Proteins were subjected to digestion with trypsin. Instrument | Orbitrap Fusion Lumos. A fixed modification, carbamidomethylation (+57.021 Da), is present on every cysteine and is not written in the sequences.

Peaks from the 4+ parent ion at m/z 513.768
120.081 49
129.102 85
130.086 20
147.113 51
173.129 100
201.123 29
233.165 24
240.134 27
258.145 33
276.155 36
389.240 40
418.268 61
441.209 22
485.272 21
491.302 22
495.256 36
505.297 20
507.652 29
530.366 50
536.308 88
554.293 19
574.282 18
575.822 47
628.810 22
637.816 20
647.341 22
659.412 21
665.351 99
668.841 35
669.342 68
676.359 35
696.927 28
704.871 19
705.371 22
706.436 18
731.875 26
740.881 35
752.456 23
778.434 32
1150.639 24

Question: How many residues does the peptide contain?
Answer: Residues: 18.

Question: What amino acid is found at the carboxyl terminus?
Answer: It is lysine (K).

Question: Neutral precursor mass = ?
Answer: The m/z less the proton mass (1.00728), all multiplied by 4, is 2051.043 Da.

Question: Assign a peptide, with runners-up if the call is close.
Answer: EKNSLESGKETALEFLEK
Match confidence: near certain

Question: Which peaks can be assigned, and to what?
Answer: Imm-F = 120.081; y(1)-H2O = 129.102; y(1)-NH3 = 130.086; y(1) = 147.113; int(SL-CO) = 173.129; int(SL) = 201.123; b(2)-H2O = 240.134; b(2) = 258.145; y(2) = 276.155; y(3) = 389.240; b(4)-H2O = 441.209; y(4) = 536.308; b(5)-H2O = 554.293; b(12)-H2O²⁺ = 628.810; b(12)²⁺ = 637.816; y(5)-H2O = 647.341; y(5) = 665.351; y(12)²⁺ = 676.359; y(13)-H2O²⁺ = 731.875; y(13)²⁺ = 740.881; y(6) = 778.434